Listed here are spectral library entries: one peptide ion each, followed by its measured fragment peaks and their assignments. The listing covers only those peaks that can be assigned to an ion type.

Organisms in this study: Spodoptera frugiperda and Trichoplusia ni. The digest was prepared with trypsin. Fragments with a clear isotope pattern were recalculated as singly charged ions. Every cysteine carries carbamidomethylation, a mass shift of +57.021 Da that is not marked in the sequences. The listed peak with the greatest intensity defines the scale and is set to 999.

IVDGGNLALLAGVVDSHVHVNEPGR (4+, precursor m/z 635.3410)
110.072; 208 (imm(H))
157.134; 204 (internal LA-28)
175.119; 189 (y1)
185.129; 189 (internal LA)
185.165; 907 (a2)
199.181; 131 (internal LL-28)
200.140; 105 (internal NL-28)
203.066; 142 (internal DS)
213.160; 288 (b2)
227.175; 97 (internal LL)
228.134; 156 (internal NL)
242.149; 97 (internal LAG)
298.210; 96 (internal LAL)
329.193; 678 (y3)
344.119; 139 (internal DGGN)
556.272; 215 (b6)
572.278; 363 (y5)
669.358; 140 (b7)
671.347; 328 (y6)
737.390; 92 (b22(3+))
740.394; 306 (b8)
808.406; 999 (y7)
836.454; 91 (b9-17)
853.479; 168 (b9)
907.475; 432 (y8)
1044.532; 348 (y9)
1131.566; 676 (y10)
1246.593; 711 (y11)
1345.662; 694 (y12)
1444.727; 268 (y13)
1501.751; 917 (y14)
1572.788; 759 (y15)
1685.874; 304 (y16)
1798.953; 252 (y17)
1869.995; 173 (y18)
Est. probability: 0.99

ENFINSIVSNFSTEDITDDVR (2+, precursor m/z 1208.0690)
120.081; 387 (imm(F))
175.119; 239 (y1)
202.082; 84 (internal NS)
216.098; 45 (a2)
226.082; 143 (b2-18)
228.134; 50 (internal IN)
233.165; 67 (internal FI-28)
244.093; 536 (b2)
261.159; 68 (internal FI)
262.116; 62 (internal NF)
274.187; 999 (y2)
297.156; 81 (internal INS-18)
315.167; 101 (internal INS)
373.151; 265 (b3-18)
375.203; 111 (internal NFI)
389.214; 223 (y3)
391.161; 477 (b3)
486.234; 91 (b4-18)
487.218; 80 (b4-17)
504.243; 89 (b4)
605.288; 174 (y5)
705.316; 61 (b6)
718.373; 301 (y6)
833.401; 152 (y7)
962.441; 46 (y8)
1063.487; 100 (y9)
1150.518; 273 (y10)
1297.593; 169 (y11)
1411.635; 145 (y12)
1481.645; 51 (y13-17)
1498.665; 554 (y13)
1580.719; 41 (y14-17)
1597.732; 523 (y14)
1797.853; 91 (y16)
1911.893; 154 (b17)
Est. probability: 0.99